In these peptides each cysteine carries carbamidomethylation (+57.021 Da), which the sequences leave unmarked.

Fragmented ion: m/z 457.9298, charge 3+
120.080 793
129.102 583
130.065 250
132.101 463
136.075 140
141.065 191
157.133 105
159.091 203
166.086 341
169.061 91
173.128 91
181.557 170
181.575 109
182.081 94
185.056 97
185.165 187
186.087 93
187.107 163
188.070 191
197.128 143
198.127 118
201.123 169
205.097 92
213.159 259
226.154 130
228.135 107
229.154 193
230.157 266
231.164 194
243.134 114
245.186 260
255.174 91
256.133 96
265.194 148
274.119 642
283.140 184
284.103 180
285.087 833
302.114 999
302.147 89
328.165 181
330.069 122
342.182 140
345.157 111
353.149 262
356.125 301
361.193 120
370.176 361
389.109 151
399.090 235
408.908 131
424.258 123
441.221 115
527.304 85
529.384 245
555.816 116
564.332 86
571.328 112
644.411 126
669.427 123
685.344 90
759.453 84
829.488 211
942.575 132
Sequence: FPGQLNADLRKL
Est. probability: 0.99
Other contenders: n/a
Calculated monoisotopic mass: 1370.7670 Da; Mass error: +0.4 ppm; Matched intensity: 20%; Bond coverage: 8 of 11; Observed mass: 1370.768 Da; Termini: one end was not made by the enzyme
Matched peaks: 132.101 is y1, 529.384 is y4, 265.194 is y4 2+, 644.411 is y5, 829.488 is y7, 942.575 is y8, 564.332 is y10 2+, 408.908 is y11 3+, 302.147 is b3, 527.304 is y9-NH3 2+, 555.816 is y10-NH3 2+, 120.080 is immonium F

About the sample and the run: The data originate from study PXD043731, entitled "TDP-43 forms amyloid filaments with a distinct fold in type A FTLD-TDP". The biological source of the sample is Homo sapiens. The proteins were cleaved with chymotrypsin. Acquisition details: instrument Orbitrap Eclipse, fragmentation HCD.